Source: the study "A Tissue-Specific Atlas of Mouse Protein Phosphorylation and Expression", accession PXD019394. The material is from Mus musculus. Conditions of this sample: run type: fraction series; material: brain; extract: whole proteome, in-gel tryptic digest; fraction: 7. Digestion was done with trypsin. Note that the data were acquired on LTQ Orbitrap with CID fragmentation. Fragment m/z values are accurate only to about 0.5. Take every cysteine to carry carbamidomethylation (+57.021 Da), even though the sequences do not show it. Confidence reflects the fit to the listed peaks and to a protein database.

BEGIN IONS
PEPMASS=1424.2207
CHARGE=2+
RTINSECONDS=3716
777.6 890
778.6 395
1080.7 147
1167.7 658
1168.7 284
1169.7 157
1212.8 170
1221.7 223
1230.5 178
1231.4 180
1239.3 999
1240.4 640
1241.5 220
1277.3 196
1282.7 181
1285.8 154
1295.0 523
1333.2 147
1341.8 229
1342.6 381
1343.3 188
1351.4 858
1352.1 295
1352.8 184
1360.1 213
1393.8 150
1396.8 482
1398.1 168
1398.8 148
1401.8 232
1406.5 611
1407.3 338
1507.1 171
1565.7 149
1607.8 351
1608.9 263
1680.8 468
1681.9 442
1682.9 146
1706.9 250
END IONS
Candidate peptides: {"KIEPELEGSSAVTSHDSSTN(+0.98)GLISFIK": "very likely"}
Modifications: deamidation on N20; Theoretical neutral mass: 2846.4185 Da; Precursor mass error: +2.9 ppm; Bond coverage: 8 of 26; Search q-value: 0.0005; Source protein: Glucose-6-phosphate isomerase (Gpi, P06745); Position in protein: 524-550; Measured neutral mass: 2846.427 Da
Interpreted peaks: y7 (777.6), y10 (1080.7), y11 (1167.7), y12 (1282.7), y15 (1607.8), y16 (1706.9), y24++ (1239.3), b13 (1341.8), b15 (1565.7), b16 (1680.8), y13-H2O (1401.8), b26++ or y26-H2O++ (1351.4), y7 isotope (778.6), y11 isotope (1168.7), y15 isotope (1608.9), b16 isotope (1681.9)